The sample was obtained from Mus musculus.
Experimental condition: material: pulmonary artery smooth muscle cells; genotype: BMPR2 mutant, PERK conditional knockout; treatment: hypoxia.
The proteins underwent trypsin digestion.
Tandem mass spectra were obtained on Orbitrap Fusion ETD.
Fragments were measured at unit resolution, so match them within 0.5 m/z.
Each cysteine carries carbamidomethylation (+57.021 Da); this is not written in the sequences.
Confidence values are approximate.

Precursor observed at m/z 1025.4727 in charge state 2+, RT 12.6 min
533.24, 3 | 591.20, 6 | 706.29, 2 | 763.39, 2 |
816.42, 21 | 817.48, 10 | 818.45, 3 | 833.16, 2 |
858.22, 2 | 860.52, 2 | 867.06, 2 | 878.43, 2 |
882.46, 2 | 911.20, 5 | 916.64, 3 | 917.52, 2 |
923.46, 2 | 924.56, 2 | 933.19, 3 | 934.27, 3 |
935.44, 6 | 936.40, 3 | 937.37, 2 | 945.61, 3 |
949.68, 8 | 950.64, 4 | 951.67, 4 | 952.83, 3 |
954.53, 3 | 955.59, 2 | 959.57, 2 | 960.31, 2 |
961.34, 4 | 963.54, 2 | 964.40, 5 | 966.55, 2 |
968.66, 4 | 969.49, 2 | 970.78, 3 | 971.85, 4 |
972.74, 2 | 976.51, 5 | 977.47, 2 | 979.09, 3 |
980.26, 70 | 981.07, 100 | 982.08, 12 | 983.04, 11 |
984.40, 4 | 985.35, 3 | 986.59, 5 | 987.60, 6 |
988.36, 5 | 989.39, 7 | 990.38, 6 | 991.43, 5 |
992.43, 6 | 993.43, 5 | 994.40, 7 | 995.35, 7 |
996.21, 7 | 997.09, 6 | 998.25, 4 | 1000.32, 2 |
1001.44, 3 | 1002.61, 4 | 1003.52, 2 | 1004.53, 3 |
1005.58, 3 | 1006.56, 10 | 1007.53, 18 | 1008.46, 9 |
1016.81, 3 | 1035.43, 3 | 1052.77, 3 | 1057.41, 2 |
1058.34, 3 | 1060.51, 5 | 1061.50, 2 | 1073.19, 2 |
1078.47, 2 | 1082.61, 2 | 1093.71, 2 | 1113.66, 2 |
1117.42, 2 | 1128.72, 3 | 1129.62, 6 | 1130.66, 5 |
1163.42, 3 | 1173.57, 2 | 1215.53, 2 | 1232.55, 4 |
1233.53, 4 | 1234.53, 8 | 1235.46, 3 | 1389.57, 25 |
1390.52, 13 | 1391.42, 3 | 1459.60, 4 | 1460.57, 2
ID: SMVNTKPEKAEEDSEEAR (very likely, 90%)
Modified residues: none; Formula: C82H136N24O35S; Calculated mass: 2048.9321 Da; Error: -0.6 ppm; Neutral mass: 2048.931 Da; Order not fixed by the main ion series: S1-T5, P7-E8, S14-R18
Assignments: 1389.57 is y12 | 1390.52 is y12 iso1 | 591.20 is y5 | 964.40 is y8 | 1459.60 is b13 | 533.24 is b5 | 1035.43 is y9 | 1163.42 is y10 | 1215.53 is b11 | 706.29 is y6 | 1460.57 is b13 iso1